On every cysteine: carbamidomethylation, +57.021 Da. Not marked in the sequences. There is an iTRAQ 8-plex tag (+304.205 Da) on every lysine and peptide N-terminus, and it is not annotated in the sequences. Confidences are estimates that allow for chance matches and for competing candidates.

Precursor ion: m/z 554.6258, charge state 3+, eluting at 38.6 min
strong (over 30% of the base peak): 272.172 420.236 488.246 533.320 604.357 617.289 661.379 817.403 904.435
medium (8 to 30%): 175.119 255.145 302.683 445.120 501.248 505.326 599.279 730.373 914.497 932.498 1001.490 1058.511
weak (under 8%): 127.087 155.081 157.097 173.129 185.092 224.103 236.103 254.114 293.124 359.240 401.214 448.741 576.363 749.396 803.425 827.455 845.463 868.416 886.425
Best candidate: DLAGPSSLESEPR
Confidence: 99%
Mods: only the fixed ones
Calculated mass: 1660.8575 Da
Precursor mass error: -1.1 ppm
Intensity explained: 86%
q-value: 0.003
Cleavage: one end was not made by the enzyme
Residues the ladder does not order: none
Annotation:
127.087,GP-CO internal
155.081,GP internal
157.097,PS-CO internal
175.119,y1
185.092,PS internal
255.145,y2-NH3
272.172,y2
401.214,y3
420.236,b1
488.246,y4
501.248,y9^2
505.326,a2
533.320,b2
576.363,a3
599.279,y5-H2O
604.357,b3
617.289,y5
661.379,b4
730.373,y6
817.403,y7
827.455,b6-H2O
845.463,b6
886.425,y8-H2O
904.435,y8
932.498,b7
1001.490,y9
1058.511,y10

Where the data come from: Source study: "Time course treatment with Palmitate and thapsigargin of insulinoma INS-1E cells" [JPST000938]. The sample originates from Rattus rattus. Experimental condition: material: INS-1E insulinoma cells; strain: INS-1E. Digested with trypsin. Mass spectrometer: LTQ Orbitrap Velos. Fragmentation method: HCD.